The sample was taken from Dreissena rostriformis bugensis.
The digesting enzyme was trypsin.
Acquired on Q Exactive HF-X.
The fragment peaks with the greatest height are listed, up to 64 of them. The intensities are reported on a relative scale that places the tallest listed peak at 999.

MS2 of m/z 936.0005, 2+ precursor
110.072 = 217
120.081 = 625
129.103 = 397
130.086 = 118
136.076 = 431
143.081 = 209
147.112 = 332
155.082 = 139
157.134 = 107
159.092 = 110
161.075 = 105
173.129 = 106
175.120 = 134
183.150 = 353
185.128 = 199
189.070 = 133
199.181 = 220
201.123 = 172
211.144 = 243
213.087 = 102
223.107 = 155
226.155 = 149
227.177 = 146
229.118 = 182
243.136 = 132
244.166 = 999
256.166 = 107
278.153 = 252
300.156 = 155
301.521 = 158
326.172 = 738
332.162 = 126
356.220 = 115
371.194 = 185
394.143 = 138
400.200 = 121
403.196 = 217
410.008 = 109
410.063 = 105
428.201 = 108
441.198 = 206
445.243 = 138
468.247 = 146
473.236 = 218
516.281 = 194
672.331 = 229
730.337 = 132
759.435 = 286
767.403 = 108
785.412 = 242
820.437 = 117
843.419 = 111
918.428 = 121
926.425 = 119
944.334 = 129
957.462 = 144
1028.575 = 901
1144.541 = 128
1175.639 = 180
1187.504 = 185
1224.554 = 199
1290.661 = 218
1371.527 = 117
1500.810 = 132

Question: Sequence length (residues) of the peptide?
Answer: Residues: 18.

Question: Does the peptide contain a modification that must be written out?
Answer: No, none.

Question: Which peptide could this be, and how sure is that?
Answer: AAIDPIDFPTAPAYAIPK - very strong

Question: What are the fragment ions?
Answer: imm F = 120.08 | y1-H2O = 129.10 | y1-NH3 = 130.09 | imm Y = 136.08 | b2 = 143.08 | y1 = 147.11 | y2-H2O = 226.16 | y2 = 244.17 | b3 = 256.17 | int. AID = 300.16 | int. IDP = 326.17 | int. PAY = 332.16 | b4 = 371.19 | int. APAY = 403.20 | int. DPID = 441.20 | int. YAIP = 445.24 | b5 = 468.25 | int. PIDF = 473.24 | int. PAYAI = 516.28 | y7 = 759.44 | b8 = 843.42 | y10 = 1028.58 | y11 = 1175.64 | y12 = 1290.66 | y14 = 1500.81

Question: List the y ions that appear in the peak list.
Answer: y1, y2, y7, y10, y11, y12 and y14.